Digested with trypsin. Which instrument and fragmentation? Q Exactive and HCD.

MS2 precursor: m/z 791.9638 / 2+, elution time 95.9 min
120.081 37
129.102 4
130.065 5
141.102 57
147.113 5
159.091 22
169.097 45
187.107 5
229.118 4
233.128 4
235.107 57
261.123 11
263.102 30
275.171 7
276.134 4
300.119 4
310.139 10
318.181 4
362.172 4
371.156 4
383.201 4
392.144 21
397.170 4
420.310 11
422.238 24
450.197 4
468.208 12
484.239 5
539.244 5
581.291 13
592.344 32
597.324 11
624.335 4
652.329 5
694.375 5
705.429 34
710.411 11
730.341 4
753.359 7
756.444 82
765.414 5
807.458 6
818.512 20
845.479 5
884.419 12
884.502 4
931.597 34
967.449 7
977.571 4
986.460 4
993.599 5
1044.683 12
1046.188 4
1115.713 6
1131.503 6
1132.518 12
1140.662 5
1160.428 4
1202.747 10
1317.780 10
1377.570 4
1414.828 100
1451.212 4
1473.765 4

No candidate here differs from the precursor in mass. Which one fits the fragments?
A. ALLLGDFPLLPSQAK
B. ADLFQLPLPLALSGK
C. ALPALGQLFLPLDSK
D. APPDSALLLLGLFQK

APPDSALLLLGLFQK, listed as D.

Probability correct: 0.99
Fragment annotation: 1414.828 [y13] | 756.444 [y14(2+)] | 141.102 [a2] | 169.097 [b2] | 120.081 [Imm-F] | 705.429 [y6] | 931.597 [y8] | 592.344 [y5] | 422.238 [y3] | 818.512 [y7] | 581.291 [internal PPDSAL] | 1044.683 [y9] | 468.208 [b5] | 597.324 [internal PDSALL] | 1317.780 [y12] | 310.139 [internal PPD] | 1202.747 [y11] | 275.171 [y2] | 1115.713 [y10] | 484.239 [internal PDSAL] | 652.329 [b7] | 765.414 [b8] | 147.113 [y1] | 539.244 [b6] | 318.181 [internal GLF] | 450.197 [b5-H2O] | 624.335 [a7] | 371.156 [internal PDSA] | 276.134 [internal FQ] | 397.170 [internal PPDS] | 129.102 [y1-H2O] | 300.119 [internal PDS]